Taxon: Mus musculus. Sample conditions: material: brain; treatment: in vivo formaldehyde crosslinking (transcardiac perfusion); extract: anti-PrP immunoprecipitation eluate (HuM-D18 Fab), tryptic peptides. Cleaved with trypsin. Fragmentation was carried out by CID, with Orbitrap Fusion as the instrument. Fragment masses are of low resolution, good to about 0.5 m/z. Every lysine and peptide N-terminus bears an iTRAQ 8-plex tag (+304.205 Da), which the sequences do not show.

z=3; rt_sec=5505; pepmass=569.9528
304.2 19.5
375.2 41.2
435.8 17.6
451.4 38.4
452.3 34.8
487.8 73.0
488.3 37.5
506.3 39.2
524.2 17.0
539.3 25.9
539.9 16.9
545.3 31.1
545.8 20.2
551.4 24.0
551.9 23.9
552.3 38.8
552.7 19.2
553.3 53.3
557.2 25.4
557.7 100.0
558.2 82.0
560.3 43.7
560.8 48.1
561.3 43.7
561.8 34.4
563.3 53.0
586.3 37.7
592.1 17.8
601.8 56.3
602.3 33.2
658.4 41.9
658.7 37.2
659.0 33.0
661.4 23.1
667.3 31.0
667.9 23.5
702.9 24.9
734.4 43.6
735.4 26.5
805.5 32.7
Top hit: ADGLGGQADLMAER
Confidence: 0.99
Next best: -
Calculated mass: 1706.8564 Da | Error: -11.6 ppm | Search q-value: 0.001
What each peak is:
mz,ion
487.8,b8^2+
601.8,b10^2+
734.4,y6
375.2,y3
506.3,y4
805.5,y7
545.3,b9^2+
667.3,b11^2+ or y13^2+
735.4,y6 iso1
702.9,b12^2+
661.4,b4
304.2,y2
524.2,y10^2+